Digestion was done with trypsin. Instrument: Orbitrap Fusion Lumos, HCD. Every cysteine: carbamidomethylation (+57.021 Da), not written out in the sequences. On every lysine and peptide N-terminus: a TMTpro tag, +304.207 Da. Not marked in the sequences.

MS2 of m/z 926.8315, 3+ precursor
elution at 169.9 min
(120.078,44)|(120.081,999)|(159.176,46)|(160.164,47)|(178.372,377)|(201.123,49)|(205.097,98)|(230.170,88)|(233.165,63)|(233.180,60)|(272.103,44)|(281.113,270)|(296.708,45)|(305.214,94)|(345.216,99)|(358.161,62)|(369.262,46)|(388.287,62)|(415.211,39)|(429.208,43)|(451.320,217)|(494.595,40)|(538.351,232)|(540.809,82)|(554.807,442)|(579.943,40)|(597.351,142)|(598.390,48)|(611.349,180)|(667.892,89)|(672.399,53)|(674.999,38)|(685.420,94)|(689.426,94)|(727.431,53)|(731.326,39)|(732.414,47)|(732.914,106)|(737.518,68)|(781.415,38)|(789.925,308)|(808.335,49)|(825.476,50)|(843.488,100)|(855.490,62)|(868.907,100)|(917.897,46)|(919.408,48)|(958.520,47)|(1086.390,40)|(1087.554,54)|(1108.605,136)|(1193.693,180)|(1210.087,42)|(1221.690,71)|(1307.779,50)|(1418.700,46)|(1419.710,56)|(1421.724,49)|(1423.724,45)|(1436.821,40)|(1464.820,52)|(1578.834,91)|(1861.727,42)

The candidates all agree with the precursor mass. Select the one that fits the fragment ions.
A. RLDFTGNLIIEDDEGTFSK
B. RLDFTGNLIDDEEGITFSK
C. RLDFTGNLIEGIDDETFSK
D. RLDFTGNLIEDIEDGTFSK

RLDFTGNLIEDIEDGTFSK, listed as D.

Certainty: very strong, 99%
Matched peaks: 120.081: imm(F), 554.807: b7^2+, 789.925: b11^2+, 538.351: y2, 451.320: y1, 611.349: b8^2+, 1193.693: a8, 1108.605: b7, 843.488: y5, 345.216: b3^2+, 685.420: y3, 305.214: tag ion, 689.426: b3, 1578.834: b11, 667.892: b9^2+, 1221.690: b8, 358.161: int IED, 1087.554: y7, 672.399: b3-NH3, 825.476: y5-H2O, 958.520: y6, 732.414: b10^2+, 781.415: b11-NH3^2+